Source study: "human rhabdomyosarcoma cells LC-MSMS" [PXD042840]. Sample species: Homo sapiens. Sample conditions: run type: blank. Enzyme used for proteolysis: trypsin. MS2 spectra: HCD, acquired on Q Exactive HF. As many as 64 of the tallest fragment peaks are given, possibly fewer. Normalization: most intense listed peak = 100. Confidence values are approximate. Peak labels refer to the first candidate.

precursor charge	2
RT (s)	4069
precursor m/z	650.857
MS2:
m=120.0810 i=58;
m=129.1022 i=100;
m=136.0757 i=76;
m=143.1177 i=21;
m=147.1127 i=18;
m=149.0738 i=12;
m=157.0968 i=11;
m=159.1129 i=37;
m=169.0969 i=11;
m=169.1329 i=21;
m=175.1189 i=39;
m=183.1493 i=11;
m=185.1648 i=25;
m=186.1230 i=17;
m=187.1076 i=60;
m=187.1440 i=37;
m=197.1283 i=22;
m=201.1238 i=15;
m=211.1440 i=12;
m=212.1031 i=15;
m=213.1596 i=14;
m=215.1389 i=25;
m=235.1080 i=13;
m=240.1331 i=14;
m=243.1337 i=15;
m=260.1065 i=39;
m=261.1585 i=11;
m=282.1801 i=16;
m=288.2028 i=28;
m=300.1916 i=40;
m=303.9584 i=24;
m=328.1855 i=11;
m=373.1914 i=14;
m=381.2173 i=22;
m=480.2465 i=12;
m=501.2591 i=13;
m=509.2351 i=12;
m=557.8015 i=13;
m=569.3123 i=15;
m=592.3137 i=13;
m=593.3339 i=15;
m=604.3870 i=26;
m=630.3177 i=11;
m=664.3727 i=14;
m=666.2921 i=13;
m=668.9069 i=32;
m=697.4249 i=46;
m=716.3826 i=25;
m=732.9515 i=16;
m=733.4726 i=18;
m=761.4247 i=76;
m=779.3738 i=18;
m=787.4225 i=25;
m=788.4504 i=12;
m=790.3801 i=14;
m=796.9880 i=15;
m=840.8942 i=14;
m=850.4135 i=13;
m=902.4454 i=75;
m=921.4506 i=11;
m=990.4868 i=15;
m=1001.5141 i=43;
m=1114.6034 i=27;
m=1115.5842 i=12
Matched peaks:
175.12  y1 +R
569.31  y5
716.38  y6 +F
787.42  y7 +A
902.45  y8 +D
1001.51  y9 +V
501.26  y9^2+
1114.60  y10 +L
557.80  y10^2+
187.11  b2 +SV
300.19  b3 +L
169.10  b2-H2O
282.18  b3-H2O
159.11  a2
328.19  int(LVD)
120.08  imm. F
Interpretation: SVLVDAFSHVAR
Probability correct: 99%
Molecular formula: C58H93N17O17 | Intensity explained: 32% | Bonds covered: 7 of 11 | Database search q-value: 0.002 | Measured neutral mass: 1299.699 Da | Specificity: one end was not made by the enzyme | Order not fixed by the main ion series: S1-V2, S8-A11